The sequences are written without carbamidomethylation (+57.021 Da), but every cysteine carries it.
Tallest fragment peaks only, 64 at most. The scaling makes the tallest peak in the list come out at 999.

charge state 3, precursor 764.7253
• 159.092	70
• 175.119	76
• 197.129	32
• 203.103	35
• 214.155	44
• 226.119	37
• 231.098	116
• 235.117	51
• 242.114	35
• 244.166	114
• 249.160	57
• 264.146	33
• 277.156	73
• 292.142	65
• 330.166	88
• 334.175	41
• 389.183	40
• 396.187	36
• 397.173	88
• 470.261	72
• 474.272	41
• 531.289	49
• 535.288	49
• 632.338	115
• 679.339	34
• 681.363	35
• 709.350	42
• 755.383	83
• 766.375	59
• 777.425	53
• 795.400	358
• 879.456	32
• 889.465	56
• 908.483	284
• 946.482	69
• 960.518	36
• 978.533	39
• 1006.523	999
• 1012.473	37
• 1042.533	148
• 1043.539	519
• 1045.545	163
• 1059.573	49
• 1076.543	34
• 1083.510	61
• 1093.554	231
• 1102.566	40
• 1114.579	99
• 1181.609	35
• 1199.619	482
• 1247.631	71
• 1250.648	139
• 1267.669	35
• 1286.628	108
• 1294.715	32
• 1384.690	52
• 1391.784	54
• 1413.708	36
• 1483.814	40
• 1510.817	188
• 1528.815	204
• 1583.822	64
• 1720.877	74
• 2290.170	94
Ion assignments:
- 175.119: y1
- 474.272: y4
- 531.289: y5
- 632.338: y6
- 795.400: y7
- 908.483: y8
- 1045.545: y9
- 1102.566: y10
- 1199.619: y11
- 1413.708: y13
- 1583.822: y15
- 1720.877: y16
- 231.098: b2
- 330.166: b3
- 709.350: b6
- 766.375: b7
- 879.456: b8
- 978.533: b9
- 1093.554: b10
- 1247.631: b12
- 1384.690: b13
- 1181.609: y11-H2O
- 755.383: y14-NH3(2+)
- 960.518: b9-H2O
- 203.103: a2
- 249.160: int LY-CO
- 277.156: int LY
- 292.142: int PGH
Proposed peptide: TEVIEHGIVDPGHLYTGAVER (prob. 99%)
Chemical formula: C101H158N28O33; Theoretical neutral mass: 2291.1546 Da; Share of listed intensity explained: 43%; Bond coverage: 16 of 20; Taxon: Streptomyces rimosus; Order not shown by the fragments: T1-E2, I4-E5, A18-E20

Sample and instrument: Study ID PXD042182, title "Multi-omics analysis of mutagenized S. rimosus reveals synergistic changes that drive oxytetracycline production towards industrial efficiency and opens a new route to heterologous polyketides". The sample was sourced from Streptomyces rimosus subsp. rimosus. Sample conditions: material: cells. Cleavage enzyme: trypsin. The experiment used Q Exactive HF as its mass spectrometer. Fragment peaks have been charge-reduced to 1+ wherever their charge could be determined.